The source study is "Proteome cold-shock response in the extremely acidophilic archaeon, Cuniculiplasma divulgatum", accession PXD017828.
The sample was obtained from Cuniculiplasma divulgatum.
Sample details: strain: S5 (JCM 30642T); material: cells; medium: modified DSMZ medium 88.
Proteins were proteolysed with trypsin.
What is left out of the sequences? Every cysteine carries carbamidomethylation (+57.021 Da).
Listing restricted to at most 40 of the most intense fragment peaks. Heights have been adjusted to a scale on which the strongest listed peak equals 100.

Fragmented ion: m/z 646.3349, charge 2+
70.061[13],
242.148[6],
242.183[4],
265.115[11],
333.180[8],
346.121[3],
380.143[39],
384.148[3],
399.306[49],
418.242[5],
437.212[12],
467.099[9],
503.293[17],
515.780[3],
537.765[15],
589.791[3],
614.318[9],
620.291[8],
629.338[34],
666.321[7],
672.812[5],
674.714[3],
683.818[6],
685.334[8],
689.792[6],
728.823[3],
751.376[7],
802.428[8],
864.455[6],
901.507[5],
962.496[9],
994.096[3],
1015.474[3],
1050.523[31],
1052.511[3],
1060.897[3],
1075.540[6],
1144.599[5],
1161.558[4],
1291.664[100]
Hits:
1) LQGELAYVNER, strong
Molecular formula: C56H90N16O19; Explained intensity: 33%; Bond coverage: 4 of 10; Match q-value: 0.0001; From protein: Uncharacterized protein (CPM_1942, A0A1N5WWP1); Taxon: Cuniculiplasma divulgatum; Precursor neutral mass: 1290.655 Da; Order not shown by the fragments: G3-E4, A6-R11
Peak labels: b2 (242.148) | y10++ (589.791) | y6 (751.376) | y7 (864.455) | y9 (1050.523) | y10-NH3 (1161.558) | precursor (1291.664)